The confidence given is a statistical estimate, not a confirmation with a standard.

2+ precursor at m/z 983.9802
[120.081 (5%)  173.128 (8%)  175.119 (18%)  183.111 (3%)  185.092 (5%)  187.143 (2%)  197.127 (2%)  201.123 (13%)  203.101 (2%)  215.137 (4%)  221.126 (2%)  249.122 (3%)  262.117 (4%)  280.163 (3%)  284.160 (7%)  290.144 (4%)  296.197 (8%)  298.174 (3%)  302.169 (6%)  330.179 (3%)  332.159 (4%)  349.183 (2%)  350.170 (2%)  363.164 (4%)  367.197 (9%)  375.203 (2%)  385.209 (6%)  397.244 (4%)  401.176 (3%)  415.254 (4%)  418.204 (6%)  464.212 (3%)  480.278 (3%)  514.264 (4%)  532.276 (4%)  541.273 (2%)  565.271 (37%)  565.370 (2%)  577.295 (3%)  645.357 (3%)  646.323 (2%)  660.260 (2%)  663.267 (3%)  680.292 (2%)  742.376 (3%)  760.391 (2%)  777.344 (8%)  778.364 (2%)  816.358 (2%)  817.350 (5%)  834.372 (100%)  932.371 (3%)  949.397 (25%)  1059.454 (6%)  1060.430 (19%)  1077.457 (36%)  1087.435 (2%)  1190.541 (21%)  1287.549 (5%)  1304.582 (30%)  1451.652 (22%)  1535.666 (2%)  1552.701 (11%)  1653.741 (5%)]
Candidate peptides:
* ISLTTFNIQDGPDFQDR (high)
Molecular formula: C86H131N23O30; Calculated mass: 1965.9432 Da; Explained intensity: 90%; Bond coverage: 15 of 16
Ion assignments:
120.081 → Imm-F
173.128 → a2
175.119 → y1
183.111 → b2-H2O
185.092 → int TT-H2O
187.143 → int LT-CO
197.127 → int LT-H2O
201.123 → b2
203.101 → int TT
215.137 → int LT
221.126 → int TF-CO
249.122 → int TF
262.117 → int FN
284.160 → int SLT-H2O
290.144 → y2
296.197 → b3-H2O
302.169 → int SLT
332.159 → int TTF-H2O
350.170 → int TTF
363.164 → int TFN
375.203 → int FNI
397.244 → b4-H2O
401.176 → y3-NH3
415.254 → b4
418.204 → y3
464.212 → int TTFN
565.271 → y4
645.357 → b6-H2O
663.267 → y5-NH3
680.292 → y5
760.391 → b7-NH3
777.344 → y6
816.358 → y7-H2O
817.350 → y7-NH3
834.372 → y7
932.371 → y8-NH3
949.397 → y8
1059.454 → y9-H2O
1060.430 → y9-NH3
1077.457 → y9
1190.541 → y10
1287.549 → y11-NH3
1304.582 → y11
1451.652 → y12
1535.666 → y13-NH3
1552.701 → y13
1653.741 → y14

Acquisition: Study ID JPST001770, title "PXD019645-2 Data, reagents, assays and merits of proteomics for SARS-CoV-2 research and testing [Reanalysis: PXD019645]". Proteolytic enzyme: trypsin. Instrument of acquisition: Orbitrap Fusion Lumos.